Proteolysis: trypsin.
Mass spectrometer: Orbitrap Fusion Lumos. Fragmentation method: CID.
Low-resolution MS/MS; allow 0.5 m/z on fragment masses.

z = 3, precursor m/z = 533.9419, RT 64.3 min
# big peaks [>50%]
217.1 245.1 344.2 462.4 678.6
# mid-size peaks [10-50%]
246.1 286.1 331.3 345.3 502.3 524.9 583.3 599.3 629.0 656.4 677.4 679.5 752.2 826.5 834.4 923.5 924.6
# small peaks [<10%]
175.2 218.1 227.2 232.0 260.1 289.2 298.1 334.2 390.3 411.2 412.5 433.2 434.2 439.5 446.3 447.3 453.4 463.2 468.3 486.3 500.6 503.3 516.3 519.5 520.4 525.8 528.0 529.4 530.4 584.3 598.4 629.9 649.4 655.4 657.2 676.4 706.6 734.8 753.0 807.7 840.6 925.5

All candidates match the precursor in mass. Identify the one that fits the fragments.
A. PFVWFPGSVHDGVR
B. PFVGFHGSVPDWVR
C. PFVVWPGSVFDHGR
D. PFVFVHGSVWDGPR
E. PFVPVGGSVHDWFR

Selected: A, PFVWFPGSVHDGVR. Compare the matched b and y ions: 14 for A, 6 for B, 8 for C, 8 for D and 9 for E.

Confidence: 99%
Assigned peaks: y1 at 175.2 | y3 at 331.3 | y4 at 446.3 | y5 at 583.3 | y8 at 826.5 | y9 at 923.5 | y9++ at 462.4 | y11++ at 629.0 | y12++ at 678.6 | y13++ at 752.2 | b2 at 245.1 | b3 at 344.2 | b5 at 677.4 | b2-H2O at 227.2 | a2 at 217.1 | y5 M+1 at 584.3 | y9 M+1 at 924.6